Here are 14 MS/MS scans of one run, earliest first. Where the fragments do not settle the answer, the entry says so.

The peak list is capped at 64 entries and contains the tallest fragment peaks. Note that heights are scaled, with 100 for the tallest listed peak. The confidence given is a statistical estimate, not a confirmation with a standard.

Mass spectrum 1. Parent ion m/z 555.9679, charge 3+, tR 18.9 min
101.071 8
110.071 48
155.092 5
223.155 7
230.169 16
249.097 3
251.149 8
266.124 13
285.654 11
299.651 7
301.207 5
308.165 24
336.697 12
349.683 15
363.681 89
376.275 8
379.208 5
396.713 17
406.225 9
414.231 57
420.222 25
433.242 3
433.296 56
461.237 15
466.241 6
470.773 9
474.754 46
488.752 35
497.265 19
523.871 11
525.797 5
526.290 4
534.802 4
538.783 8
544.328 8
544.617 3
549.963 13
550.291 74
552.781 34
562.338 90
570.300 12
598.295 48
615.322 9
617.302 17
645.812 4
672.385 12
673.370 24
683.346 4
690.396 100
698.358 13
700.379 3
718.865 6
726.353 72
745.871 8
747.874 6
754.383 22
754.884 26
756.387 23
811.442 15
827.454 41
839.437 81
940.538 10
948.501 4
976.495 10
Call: [TMT6plex]-AC[Carbamidomethyl]HQLHQEGK[TMT6plex], confident
Identified fragments:
ion	m/z
immonium Q	101.071
immonium H	110.071
internal LH-CO	223.155
whole tag	230.169
internal LH	251.149
internal HQ	266.124
b3²⁺	299.651
b1	301.207
y4-H2O²⁺	336.697
b4²⁺	363.681
y1	376.275
internal HQL	379.208
y5²⁺	414.231
b5²⁺	420.222
a2	433.242
y2	433.296
b2	461.237
y6²⁺	470.773
b6²⁺	488.752
y7-H2O²⁺	525.797
y7-NH3²⁺	526.290
y7²⁺	534.802
y3-H2O	544.328
p-H2O³⁺	549.963
p-NH3³⁺	550.291
b7²⁺	552.781
y3	562.338
a3	570.300
b3	598.295
b8²⁺	617.302
b9²⁺	645.812
y4-H2O	672.385
y4-NH3	673.370
y9²⁺	683.346
y4	690.396
a4	698.358
b4	726.353
a5	811.442
y5	827.454
b5	839.437
y6	940.538
a6	948.501
b6	976.495

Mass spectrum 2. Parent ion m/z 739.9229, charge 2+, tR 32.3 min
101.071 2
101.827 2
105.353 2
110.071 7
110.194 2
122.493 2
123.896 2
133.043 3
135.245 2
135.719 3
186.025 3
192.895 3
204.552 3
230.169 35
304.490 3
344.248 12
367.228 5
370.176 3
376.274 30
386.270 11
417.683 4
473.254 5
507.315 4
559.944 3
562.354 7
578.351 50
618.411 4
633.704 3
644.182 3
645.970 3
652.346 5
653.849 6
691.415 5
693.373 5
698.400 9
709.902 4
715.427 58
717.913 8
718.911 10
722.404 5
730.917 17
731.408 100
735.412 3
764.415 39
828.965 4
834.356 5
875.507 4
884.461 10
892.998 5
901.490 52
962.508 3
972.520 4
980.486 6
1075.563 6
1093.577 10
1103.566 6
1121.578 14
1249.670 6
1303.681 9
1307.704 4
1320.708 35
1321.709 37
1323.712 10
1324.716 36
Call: [TMT6plex]-RLTDADAMK[TMT6plex], confident
Identified fragments:
ion	m/z
whole tag	230.169
y1	376.274
b1	386.270
y2	507.315
y3	578.351
y4	693.373
b4-NH3	698.400
b4	715.427
p-H2O²⁺	730.917
p-NH3²⁺	731.408
y5	764.415
b6-NH3	884.461
b6	901.490
b7	972.520
y7	980.486
y8-H2O	1075.563
y8	1093.577
b8	1103.566

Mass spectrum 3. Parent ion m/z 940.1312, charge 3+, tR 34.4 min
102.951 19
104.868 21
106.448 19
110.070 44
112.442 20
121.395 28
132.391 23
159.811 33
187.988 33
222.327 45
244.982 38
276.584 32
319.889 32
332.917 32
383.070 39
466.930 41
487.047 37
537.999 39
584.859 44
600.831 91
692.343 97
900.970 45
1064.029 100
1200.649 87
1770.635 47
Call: [TMT6plex]-AEFDPGQDTYQHPPK[TMT6plex]DSSGQR, possible
Identified fragments:
ion	m/z
immonium H	110.070
y9²⁺	600.831
b4	692.343
y17²⁺	1064.029
y9	1200.649

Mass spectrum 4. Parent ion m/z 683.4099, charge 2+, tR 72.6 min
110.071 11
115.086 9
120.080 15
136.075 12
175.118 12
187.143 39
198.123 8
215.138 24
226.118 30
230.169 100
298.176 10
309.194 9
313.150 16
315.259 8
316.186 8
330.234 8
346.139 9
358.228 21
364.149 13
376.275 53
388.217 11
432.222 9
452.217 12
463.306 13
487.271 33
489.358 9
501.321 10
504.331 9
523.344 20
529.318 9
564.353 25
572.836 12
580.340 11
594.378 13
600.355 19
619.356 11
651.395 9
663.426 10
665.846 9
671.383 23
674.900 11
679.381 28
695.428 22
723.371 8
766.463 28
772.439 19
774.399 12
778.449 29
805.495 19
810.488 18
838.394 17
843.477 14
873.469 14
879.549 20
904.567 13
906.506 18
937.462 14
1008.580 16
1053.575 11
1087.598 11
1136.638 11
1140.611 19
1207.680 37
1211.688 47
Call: [TMT6plex]-QEIATAFK[TMT6plex], confident
Identified fragments:
ion	m/z
immonium F	120.080
whole tag	230.169
a1	330.234
b1	358.228
y1	376.275
b2	487.271
y2	523.344
y3	594.378
b3	600.355
p-NH3²⁺	674.900
y4	695.428
y5	766.463
b5	772.439
b6	843.477
y6	879.549

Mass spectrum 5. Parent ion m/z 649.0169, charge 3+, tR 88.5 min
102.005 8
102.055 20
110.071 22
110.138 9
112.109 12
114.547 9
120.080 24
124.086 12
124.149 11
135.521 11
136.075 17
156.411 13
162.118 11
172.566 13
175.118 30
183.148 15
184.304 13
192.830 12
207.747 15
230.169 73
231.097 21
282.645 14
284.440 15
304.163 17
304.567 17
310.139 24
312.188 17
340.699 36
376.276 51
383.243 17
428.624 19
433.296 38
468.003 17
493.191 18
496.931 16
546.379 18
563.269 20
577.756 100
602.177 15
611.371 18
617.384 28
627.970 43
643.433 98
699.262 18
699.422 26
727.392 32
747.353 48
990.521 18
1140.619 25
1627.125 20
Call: [TMT6plex]-DM[Oxidation]APSPETEVPLGK[TMT6plex], probable
Identified fragments:
ion	m/z
immonium E	102.055
whole tag	230.169
y1	376.276
y2	433.296
y3	546.379
b3	563.269
y4	643.433
b5	747.353

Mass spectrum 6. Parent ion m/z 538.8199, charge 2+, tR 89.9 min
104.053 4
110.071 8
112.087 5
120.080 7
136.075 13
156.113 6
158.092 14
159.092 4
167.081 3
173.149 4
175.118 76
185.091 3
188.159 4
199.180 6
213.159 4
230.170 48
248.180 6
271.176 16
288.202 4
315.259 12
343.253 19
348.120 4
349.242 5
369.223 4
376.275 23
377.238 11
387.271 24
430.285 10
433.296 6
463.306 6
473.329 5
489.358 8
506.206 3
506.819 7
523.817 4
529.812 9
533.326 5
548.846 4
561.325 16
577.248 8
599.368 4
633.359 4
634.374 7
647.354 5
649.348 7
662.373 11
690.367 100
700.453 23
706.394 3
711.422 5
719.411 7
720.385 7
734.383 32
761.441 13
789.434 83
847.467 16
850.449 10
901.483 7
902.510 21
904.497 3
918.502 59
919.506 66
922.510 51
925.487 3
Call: [TMT6plex]-LSMEVLR, confident
Identified fragments:
ion	m/z
immonium M	104.053
immonium R-NH3	112.087
y1-NH3	158.092
y1	175.118
internal VL	213.159
whole tag	230.170
y2-NH3	271.176
y2	288.202
a1	315.259
b1	343.253
internal SME	348.120
y3	387.271
b2	430.285
p-H2O²⁺	529.812
a3	533.326
b3	561.325
y5	647.354
a4	662.373
b4	690.367
y6	734.383
a5	761.441
b5	789.434

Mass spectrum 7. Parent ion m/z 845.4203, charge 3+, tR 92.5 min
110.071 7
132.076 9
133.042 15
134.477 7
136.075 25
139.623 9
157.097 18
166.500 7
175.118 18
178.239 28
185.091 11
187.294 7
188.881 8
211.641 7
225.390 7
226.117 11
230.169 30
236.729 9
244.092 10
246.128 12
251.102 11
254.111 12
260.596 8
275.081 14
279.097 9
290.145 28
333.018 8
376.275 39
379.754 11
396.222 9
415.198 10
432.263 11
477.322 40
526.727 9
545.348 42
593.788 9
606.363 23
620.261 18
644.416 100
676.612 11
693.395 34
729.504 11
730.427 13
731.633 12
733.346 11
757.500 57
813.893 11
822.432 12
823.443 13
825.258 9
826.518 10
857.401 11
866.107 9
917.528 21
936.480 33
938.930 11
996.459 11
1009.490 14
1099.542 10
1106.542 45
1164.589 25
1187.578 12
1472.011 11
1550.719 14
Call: [TMT6plex]-TTIVIC[Carbamidomethyl]C[Carbamidomethyl]SPSSYNESETK[TMT6plex], confident
Identified fragments:
ion	m/z
immonium C(cam)	133.042
immonium Y	136.075
internal SP-CO	157.097
internal SP	185.091
whole tag	230.169
internal NE	244.092
internal SY	251.102
y1	376.275
b2	432.263
y2	477.322
b3	545.348
y8²⁺	593.788
y3	606.363
b4	644.416
y4	693.395
a5	729.504
b5	757.500
y5	822.432
b6	917.528
y6	936.480
y7	1099.542
b8	1164.589

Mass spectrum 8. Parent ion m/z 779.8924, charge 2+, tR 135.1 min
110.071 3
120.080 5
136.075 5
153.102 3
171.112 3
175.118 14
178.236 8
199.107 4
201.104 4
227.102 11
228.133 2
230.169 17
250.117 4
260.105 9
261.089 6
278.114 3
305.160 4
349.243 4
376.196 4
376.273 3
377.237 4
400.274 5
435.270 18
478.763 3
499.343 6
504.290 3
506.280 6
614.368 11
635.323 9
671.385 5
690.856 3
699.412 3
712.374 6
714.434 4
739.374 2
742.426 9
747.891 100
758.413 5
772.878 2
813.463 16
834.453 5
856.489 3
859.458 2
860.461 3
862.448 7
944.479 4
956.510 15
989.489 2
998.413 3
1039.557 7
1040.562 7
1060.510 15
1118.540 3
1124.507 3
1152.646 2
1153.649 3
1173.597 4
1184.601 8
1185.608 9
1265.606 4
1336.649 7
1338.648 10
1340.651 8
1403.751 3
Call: [TMT6plex]-FEELNM[Oxidation]DLFR, confident
Identified fragments:
ion	m/z
immonium F	120.080
y1	175.118
whole tag	230.169
y2-NH3	305.160
a1	349.243
b1	377.237
y3	435.270
b2	506.280
b3	635.323
p-CH4SO²⁺	747.891
a5	834.453
y7-CH4SO	860.461
b5	862.448
b7-CH4SO	1060.510
y9-CH4SO	1118.540
b7	1124.507
b8-CH4SO	1173.597

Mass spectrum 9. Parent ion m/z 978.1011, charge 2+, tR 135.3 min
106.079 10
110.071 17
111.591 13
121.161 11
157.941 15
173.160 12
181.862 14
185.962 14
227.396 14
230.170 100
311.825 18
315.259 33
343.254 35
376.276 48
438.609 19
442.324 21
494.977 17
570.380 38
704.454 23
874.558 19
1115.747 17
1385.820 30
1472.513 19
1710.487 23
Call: [TMT6plex]-IVQPLAETGLQLSK[TMT6plex], probable
Identified fragments:
ion	m/z
whole tag	230.170
a1	315.259
b1	343.254
y1	376.276
b2	442.324
b3	570.380
y4	704.454
y6	874.558
y11	1385.820

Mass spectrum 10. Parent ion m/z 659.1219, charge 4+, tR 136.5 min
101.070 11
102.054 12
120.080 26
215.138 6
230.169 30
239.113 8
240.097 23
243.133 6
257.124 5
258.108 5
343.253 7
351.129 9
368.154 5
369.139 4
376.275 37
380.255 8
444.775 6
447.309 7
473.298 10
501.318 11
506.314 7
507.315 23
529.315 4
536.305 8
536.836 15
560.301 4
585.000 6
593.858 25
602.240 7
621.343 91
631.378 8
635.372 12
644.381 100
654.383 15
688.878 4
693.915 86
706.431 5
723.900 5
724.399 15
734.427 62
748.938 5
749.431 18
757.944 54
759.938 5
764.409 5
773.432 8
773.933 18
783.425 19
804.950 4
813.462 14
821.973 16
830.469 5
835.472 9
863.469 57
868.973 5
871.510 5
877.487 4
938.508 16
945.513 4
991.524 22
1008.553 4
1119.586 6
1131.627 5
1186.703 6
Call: [TMT6plex]-LYDIEQQQVTNALENIRK[TMT6plex], confident
Identified fragments:
ion	m/z
immonium Q	101.070
immonium E	102.054
internal IE-CO	215.138
whole tag	230.169
internal EQ-H2O	240.097
internal IE	243.133
internal QQ	257.124
internal EQ	258.108
b1	343.253
y1	376.275
y4²⁺	380.255
y5²⁺	444.775
y6²⁺	501.318
b2	506.314
y7²⁺	536.836
y8²⁺	593.858
b3	621.343
y9-H2O²⁺	635.372
y9²⁺	644.381
y10²⁺	693.915
a4	706.431
b4	734.427
y11-H2O²⁺	748.938
y11-NH3²⁺	749.431
y11²⁺	757.944
y17³⁺	764.409
y12-NH3²⁺	813.462
y12²⁺	821.973
a5	835.472
b5	863.469
y5-NH3	871.510
y13-NH3²⁺	877.487
b6	991.524
b7	1119.586
y8	1186.703

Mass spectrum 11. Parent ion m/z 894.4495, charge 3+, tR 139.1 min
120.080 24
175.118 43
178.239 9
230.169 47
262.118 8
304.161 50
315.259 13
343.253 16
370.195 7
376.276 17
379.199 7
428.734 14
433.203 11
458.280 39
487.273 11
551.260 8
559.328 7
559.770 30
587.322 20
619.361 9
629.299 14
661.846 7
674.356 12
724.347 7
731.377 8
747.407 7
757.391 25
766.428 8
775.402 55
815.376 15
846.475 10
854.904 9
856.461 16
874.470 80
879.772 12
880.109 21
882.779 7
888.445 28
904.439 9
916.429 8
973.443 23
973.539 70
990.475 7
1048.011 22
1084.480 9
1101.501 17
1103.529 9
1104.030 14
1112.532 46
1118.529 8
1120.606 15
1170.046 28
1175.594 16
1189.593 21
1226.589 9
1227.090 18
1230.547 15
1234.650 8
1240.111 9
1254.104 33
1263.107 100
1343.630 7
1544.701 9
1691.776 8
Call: [TMT6plex]-LDESTVVFNSLEQGTWGREER, confident
Identified fragments:
ion	m/z
immonium F	120.080
y1	175.118
whole tag	230.169
internal FN	262.118
y2	304.161
a1	315.259
b1	343.253
y3	433.203
b2	458.280
y9-NH3²⁺	551.260
a3	559.328
y9²⁺	559.770
b3	587.322
y5-NH3	629.299
b4	674.356
y12²⁺	724.347
a5	747.407
b5-H2O	757.391
b5	775.402
y6-NH3	815.376
a6	846.475
y14²⁺	854.904
b6-H2O	856.461
b6	874.470
p-H2O³⁺	888.445
y15²⁺	904.439
y7-NH3	916.429
y8-NH3	973.443
b7	973.539
y8	990.475
y18²⁺	1048.011
y9-NH3	1101.501
y19-H2O²⁺	1103.529
y19-H2O²⁺ M+1	1104.030
y19²⁺	1112.532
y9	1118.529
b8	1120.606
y20²⁺	1170.046
b19²⁺	1189.593
y10-NH3	1230.547
b9	1234.650
b20²⁺	1254.104
y11-NH3	1343.630
y13-NH3	1544.701
y14-NH3	1691.776

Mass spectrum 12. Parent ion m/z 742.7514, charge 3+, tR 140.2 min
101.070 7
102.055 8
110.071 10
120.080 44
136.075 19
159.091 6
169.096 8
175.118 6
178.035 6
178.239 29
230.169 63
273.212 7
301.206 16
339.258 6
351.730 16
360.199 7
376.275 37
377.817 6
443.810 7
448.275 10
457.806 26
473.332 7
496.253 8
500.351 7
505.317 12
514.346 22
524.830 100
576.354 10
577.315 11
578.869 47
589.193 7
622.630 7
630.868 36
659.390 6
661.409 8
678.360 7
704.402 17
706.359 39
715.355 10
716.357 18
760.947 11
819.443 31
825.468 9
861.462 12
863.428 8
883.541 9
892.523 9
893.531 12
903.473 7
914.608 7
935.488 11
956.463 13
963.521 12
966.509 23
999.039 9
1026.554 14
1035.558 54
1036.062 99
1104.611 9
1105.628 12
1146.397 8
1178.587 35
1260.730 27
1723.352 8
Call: [TMT6plex]-AFEELFPDWK[TMT6plex]EK[TMT6plex], confident
Identified fragments:
ion	m/z
immonium E	102.055
immonium F	120.080
immonium W	159.091
whole tag	230.169
a1	273.212
b1	301.206
y1	376.275
b2	448.275
y2	505.317
y4²⁺	524.830
b3	577.315
y6²⁺	630.868
a4	678.360
y7²⁺	704.402
b4	706.359
y8²⁺	760.947
b5	819.443
y9²⁺	825.468
b10²⁺	861.462
y11²⁺	963.521
b6	966.509
b8	1178.587
y6	1260.730

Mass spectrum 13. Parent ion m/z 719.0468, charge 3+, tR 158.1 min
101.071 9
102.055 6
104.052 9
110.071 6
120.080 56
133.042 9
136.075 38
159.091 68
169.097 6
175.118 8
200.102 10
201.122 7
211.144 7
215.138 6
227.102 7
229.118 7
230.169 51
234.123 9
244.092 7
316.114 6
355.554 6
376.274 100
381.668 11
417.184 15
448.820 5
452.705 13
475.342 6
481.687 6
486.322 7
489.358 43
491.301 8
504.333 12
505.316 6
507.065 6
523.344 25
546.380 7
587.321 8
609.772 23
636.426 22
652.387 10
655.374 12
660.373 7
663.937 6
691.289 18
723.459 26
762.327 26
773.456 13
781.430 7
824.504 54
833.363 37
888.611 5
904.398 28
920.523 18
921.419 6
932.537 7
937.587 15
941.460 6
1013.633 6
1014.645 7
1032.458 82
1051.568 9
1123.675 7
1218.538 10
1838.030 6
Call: [TMT6plex]-DC[Carbamidomethyl]GEAAAQWITSFLK[TMT6plex], confident
Identified fragments:
ion	m/z
immonium Q	101.071
immonium E	102.055
immonium F	120.080
immonium C(cam)	133.042
immonium W	159.091
internal AQ	200.102
internal IT	215.138
whole tag	230.169
y1	376.274
y2	489.358
y3	636.426
b4	691.289
y4	723.459
b5	762.327
y5	824.504
b6	833.363
b7	904.398
y6	937.587
b8	1032.458
y7	1123.675
b9	1218.538

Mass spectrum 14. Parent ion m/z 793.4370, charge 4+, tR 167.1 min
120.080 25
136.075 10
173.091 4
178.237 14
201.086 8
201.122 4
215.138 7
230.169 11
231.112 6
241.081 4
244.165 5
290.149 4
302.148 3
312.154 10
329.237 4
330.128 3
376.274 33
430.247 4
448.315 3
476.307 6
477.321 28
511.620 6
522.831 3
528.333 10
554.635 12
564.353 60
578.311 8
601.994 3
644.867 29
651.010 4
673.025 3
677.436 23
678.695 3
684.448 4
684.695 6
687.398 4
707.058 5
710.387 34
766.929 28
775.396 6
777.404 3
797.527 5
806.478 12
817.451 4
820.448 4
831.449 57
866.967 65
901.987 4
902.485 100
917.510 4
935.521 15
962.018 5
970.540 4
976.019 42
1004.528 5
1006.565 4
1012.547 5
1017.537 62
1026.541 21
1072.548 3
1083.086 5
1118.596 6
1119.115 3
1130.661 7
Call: [TMT6plex]-VFPNK[TMT6plex]EDMLEAAFTLAEEISTK[TMT6plex], confident
Identified fragments:
ion	m/z
immonium F	120.080
internal EA-CO	173.091
internal EA	201.086
internal IS	201.122
internal TL	215.138
whole tag	230.169
internal AAF	290.149
b1	329.237
internal AEE	330.128
y1	376.274
a2	448.315
b2	476.307
y2	477.321
b5²⁺	522.831
y3	564.353
b7²⁺	644.867
y4	677.436
b4	687.398
b8²⁺	710.387
b9²⁺	766.929
y5	806.478
b10²⁺	831.449
b11²⁺	866.967
b12²⁺	902.485
y6-H2O	917.510
y6	935.521
b13²⁺	976.019
y7	1006.565
b14-H2O²⁺	1017.537
b14²⁺	1026.541
b15²⁺	1083.086
b16²⁺	1118.596

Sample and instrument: The sample derives from Felis catus. Sample conditions: material: kidney cortex. The protein sample was treated with trypsin for digestion. The data come from Orbitrap Fusion Lumos.